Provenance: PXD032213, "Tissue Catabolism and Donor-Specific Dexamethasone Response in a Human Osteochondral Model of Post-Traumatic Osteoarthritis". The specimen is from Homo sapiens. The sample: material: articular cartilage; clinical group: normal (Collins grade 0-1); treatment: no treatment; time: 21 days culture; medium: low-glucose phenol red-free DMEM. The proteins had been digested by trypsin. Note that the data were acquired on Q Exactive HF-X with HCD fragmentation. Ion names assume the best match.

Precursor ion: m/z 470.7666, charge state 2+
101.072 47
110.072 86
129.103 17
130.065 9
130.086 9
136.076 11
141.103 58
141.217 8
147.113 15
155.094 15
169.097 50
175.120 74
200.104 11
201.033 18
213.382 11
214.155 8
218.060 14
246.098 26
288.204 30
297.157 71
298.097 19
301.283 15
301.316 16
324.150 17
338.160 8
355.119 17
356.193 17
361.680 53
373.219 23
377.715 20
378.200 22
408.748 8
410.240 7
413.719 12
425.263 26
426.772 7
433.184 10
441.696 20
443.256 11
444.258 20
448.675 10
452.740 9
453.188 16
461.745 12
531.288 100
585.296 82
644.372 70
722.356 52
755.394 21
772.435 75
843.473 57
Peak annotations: imm(Q) 101.072, a2 141.103, b2 169.097, y1 175.120, int(AQ) 200.104, b3 297.157, y3-NH3 356.193, y3 373.219, y7-H2O²⁺ 377.715, y7-NH3²⁺ 378.200, b4 410.240, y8-NH3²⁺ 413.719, y4 444.258, y5 531.288, y6 644.372, y7-NH3 755.394, y7 772.435, y8 843.473
Shortlist:
1. PAQLSAPTR [almost certain]
Mods: none | Precursor error: +5.2 ppm | Organism: Homo sapiens | Order not fixed by the main ion series: P7-T8